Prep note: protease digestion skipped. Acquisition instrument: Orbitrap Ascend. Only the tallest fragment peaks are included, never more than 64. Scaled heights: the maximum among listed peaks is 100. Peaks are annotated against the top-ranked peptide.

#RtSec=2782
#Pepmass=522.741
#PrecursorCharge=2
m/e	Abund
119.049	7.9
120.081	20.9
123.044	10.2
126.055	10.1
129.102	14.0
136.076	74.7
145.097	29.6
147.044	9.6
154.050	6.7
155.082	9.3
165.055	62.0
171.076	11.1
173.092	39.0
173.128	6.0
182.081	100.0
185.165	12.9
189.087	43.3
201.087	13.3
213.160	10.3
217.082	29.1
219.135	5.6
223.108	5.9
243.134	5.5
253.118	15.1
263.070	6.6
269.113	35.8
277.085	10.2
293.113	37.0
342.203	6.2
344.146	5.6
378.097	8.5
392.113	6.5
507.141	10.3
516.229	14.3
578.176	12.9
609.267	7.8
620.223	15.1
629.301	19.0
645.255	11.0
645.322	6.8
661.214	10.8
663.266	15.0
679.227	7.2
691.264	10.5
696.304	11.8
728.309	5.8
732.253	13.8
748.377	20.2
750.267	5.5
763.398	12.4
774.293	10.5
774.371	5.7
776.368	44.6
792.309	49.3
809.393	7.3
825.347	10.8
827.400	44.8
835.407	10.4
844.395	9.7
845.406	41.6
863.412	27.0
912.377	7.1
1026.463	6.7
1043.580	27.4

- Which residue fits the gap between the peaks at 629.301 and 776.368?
  The gap is 147.067, which matches phenylalanine (F), residue mass 147.068.

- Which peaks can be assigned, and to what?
  m/z 182.081: y1+
m/z 136.076: immonium Y
m/z 776.368: b7+
m/z 173.092: a2+
m/z 269.113: y2+
m/z 120.081: immonium F
m/z 748.377: a7+
m/z 629.301: b6+
m/z 201.087: b2+
m/z 844.395: y7+

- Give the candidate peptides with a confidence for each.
  AENRSAFSY (very high)